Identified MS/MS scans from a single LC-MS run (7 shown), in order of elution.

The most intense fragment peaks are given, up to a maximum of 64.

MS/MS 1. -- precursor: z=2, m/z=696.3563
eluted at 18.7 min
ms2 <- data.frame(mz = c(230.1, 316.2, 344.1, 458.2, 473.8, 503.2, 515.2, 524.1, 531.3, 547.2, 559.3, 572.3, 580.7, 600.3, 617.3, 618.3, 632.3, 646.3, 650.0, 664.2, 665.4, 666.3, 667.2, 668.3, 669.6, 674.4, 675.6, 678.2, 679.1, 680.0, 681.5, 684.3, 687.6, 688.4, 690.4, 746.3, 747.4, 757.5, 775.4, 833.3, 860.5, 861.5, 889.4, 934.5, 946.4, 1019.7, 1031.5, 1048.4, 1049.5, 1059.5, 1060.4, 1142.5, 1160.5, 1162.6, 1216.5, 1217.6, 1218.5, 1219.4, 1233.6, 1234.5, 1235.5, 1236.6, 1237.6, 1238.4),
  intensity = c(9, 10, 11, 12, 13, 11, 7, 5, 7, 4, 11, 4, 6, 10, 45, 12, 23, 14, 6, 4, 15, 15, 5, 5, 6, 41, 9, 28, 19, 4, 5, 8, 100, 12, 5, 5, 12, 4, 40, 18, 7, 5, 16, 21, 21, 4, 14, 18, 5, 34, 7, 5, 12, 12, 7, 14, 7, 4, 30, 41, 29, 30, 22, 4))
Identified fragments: 503.2 y5, 617.3 y6 +N, 746.3 y7 +E, 833.3 y8 +S, 934.5 y9 +T, 1048.4 y10 +N, 344.1 b1 +[TMT6plex]-N, 458.2 b2 +N, 559.3 b3 +T, 646.3 b4 +S, 775.4 b5 +E, 889.4 b6 +N, 946.4 b7 +G, 1059.5 b8 +L, 1160.5 b9 +T, 1217.6 b10 +G, 600.3 y6-NH3, 757.5 b5-H2O, 1142.5 b9-H2O, 531.3 a3, 747.4 a5, 316.2 a1 or y3-NH3, 1031.5 y10-NH3 or a8, 687.6 prec-H2O(2+), 618.3 y6 iso1, 1049.5 y10 iso1, 1060.4 b8 iso1, 1218.5 b10 iso1
Likeliest peptide: [TMT6plex]-NNTSENGLTGR (prob. 0.99)
Species: Mus musculus

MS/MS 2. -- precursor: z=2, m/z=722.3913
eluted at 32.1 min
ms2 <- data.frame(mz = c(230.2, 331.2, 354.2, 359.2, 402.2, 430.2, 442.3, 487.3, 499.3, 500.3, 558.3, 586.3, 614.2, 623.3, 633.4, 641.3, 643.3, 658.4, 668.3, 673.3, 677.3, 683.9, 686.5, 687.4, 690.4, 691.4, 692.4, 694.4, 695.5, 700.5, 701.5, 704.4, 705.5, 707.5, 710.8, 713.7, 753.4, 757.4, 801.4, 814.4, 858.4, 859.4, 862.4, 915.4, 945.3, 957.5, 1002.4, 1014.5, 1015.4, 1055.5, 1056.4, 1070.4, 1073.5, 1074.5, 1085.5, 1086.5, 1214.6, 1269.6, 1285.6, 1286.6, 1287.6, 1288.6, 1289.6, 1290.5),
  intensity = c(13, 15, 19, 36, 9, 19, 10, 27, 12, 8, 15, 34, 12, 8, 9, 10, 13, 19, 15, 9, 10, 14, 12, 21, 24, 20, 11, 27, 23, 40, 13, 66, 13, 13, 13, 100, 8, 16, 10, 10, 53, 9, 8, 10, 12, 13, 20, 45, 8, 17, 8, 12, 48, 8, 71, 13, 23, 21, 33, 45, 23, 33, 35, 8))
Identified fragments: 442.3 y4, 687.4 y7 +GTS, 801.4 y8 +N, 858.4 y9 +G, 957.5 y10 +V, 1014.5 y11 +G, 1085.5 y12 +A, 359.2 b1 +[TMT6plex]-E, 430.2 b2 +A, 487.3 b3 +G, 586.3 b4 +V, 643.3 b5 +G, 757.4 b6 +N, 814.4 b7 +G, 915.4 b8 +T, 1002.4 b9 +S, 1073.5 b10 +A, 1269.6 b12 +PV, 354.2 y3-NH3, 1055.5 b10-H2O, 331.2 a1, 402.2 a2, 558.3 a4, 713.7 prec-H2O(2+), 859.4 y9 iso1, 1015.4 y11 iso1, 1074.5 b10 iso1, 1086.5 y12 iso1
Likeliest peptide: [TMT6plex]-EAGVGNGTSAPVR (prob. 0.99)
Species: Mus musculus

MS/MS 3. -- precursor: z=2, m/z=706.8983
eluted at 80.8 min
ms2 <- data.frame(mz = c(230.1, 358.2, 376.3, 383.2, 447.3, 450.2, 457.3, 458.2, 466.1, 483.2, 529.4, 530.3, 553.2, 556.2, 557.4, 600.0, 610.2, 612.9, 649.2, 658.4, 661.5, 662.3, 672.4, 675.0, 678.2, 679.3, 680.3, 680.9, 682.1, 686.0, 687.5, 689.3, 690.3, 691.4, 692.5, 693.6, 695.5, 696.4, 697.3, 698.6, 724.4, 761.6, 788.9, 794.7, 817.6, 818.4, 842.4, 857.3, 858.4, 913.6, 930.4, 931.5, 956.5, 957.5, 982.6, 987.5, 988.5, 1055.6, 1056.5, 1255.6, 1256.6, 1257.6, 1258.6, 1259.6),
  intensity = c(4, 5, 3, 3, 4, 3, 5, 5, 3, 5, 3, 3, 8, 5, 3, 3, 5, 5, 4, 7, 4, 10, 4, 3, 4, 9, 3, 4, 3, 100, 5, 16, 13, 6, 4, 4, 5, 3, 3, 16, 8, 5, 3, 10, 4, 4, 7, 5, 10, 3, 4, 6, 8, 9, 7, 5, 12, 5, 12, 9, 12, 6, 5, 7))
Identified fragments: 483.2 y5, 857.3 y8 +C[Carbamidomethyl]TI, 956.5 y9 +V, 1055.6 y10 +V, 358.2 b1 +[TMT6plex]-Q, 457.3 b2 +V, 556.2 b3 +V, 817.6 b5 +C[Carbamidomethyl]T, 930.4 b6 +I, 987.5 b7 +G, 679.3 y7-H2O, 913.6 b6-NH3, 1056.5 a8
Likeliest peptide: [TMT6plex]-QVVC[Carbamidomethyl]TIGPPGR (prob. 0.90)
Species: Mus musculus

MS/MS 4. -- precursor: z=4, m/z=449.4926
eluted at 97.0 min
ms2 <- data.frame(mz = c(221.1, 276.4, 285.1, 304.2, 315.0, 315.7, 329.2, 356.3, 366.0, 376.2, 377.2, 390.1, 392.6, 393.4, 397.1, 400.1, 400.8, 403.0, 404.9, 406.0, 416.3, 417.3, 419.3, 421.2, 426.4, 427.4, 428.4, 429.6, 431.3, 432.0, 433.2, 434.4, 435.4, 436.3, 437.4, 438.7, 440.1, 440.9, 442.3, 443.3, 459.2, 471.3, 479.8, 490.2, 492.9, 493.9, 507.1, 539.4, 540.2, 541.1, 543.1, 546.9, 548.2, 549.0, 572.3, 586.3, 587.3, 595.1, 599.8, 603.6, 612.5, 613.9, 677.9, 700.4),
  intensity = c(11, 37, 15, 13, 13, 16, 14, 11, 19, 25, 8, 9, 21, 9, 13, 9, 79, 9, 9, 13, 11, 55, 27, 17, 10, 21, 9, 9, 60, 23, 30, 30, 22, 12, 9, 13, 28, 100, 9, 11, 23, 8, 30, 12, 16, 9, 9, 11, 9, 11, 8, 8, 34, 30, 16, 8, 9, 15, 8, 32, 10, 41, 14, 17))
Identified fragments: 304.2 y2 +ER, 479.8 y7(2+), 548.2 y8(2+) +H, 612.5 y9(2+) +Q, 459.2 b2 +[TMT6plex]-QT, 572.3 b3 +L, 700.4 b4 +Q, 492.9 b6(2+) +HF, 613.9 b8(2+) +LE, 677.9 b9(2+) +Q, 431.3 a2
Likeliest peptide: [TMT6plex]-QTLQHFLEQHER (prob. 0.99)
Species: Mus musculus

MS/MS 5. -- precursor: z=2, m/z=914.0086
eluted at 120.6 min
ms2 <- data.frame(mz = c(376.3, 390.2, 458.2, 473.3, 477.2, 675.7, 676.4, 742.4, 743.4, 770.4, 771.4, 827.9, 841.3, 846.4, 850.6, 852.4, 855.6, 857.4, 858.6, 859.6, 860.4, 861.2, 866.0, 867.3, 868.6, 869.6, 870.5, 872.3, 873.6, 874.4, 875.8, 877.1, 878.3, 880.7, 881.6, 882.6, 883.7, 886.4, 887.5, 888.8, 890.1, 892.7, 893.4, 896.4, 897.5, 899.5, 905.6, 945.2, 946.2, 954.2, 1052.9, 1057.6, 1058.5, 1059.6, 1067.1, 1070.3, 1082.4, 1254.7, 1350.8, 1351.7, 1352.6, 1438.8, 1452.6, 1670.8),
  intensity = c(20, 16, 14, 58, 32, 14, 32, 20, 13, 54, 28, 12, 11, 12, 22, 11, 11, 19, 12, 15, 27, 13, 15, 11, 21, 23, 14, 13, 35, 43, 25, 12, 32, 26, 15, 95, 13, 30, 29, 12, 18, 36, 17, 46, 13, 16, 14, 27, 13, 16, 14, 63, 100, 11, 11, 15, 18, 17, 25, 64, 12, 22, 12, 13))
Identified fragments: 376.3 y1 +K[TMT6plex], 873.6 y6, 1057.6 y8 +PS, 1350.8 y11 +PPV, 676.4 y11(2+), 390.2 b1 +[TMT6plex]-C[Carbamidomethyl], 477.2 b2 +S, 770.4 b5 +PPV, 742.4 a5, 771.4 b5 iso1
Likeliest peptide: [TMT6plex]-C[Carbamidomethyl]SPPVPSPLASEK[TMT6plex] (prob. 0.98)
Species: Mus musculus

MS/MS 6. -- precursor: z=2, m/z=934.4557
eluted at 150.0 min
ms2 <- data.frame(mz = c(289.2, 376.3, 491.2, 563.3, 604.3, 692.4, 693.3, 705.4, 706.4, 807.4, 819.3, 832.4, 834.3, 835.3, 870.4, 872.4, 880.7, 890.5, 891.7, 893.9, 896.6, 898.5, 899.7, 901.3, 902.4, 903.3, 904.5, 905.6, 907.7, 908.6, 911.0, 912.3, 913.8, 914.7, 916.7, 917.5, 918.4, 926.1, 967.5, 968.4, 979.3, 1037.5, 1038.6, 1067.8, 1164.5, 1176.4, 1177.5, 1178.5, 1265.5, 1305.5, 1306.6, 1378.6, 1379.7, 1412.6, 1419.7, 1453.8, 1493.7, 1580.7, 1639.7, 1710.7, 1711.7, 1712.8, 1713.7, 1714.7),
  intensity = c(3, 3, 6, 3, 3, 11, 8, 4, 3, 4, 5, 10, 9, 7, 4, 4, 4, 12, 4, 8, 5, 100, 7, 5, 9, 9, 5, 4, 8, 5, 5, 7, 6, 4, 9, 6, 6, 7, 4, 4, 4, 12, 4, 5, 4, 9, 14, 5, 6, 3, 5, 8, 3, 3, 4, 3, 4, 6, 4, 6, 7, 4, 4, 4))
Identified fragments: 563.3 y4, 692.4 y5 +E, 807.4 y6 +D, 705.4 b4, 834.3 b5 +E, 1176.4 b8 +VQD, 1305.5 b9 +E, 917.5 y7-H2O, 918.4 y7-NH3, 289.2 a1
Likeliest peptide: [TMT6plex]-SQMEEVQDELFQR (prob. 0.90)
Species: Mus musculus

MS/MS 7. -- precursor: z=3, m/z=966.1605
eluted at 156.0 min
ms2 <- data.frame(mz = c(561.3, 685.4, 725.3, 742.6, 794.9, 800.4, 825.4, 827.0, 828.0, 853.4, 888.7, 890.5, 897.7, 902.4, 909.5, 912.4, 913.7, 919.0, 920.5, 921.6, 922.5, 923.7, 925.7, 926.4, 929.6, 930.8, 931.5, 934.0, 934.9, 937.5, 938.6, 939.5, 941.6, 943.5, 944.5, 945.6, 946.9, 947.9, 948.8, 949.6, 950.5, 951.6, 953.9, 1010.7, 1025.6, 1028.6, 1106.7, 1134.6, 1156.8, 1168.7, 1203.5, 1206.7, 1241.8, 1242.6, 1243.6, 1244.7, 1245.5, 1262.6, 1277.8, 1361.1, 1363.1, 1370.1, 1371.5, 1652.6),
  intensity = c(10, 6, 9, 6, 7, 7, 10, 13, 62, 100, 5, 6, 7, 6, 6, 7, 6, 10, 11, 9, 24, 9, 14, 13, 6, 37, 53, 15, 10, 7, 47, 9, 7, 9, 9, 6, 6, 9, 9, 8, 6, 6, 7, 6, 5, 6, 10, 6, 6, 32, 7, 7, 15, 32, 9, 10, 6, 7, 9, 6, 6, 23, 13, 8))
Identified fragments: 561.3 y3 +ANK[TMT6plex], 937.5 y6 +NFD, 1242.6 y9 +ASF, 1652.6 y13, 827.0 y13(2+), 1106.7 y18(2+), 1206.7 y20(2+) +EA, 1277.8 y22(2+) +AA, 685.4 b5, 742.6 b6 +G, 1244.7 b10, 828.0 b14(2+), 1168.7 b20(2+), 920.5 y6-NH3, 1028.6 b18-H2O(2+), 1243.6 y9 iso1, 1245.5 b10 iso1
Likeliest peptide: [TMT6plex]-LAAEAGNMTRPPTDASFNFDANK[TMT6plex] (prob. 0.90)
Species: Mus musculus

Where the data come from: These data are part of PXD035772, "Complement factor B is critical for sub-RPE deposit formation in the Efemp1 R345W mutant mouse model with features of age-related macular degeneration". Sample from Mus musculus. The peptides result from digestion with trypsin. Which instrument and fragmentation? Orbitrap Fusion Lumos and CID. Fragment tolerance: 0.5 m/z.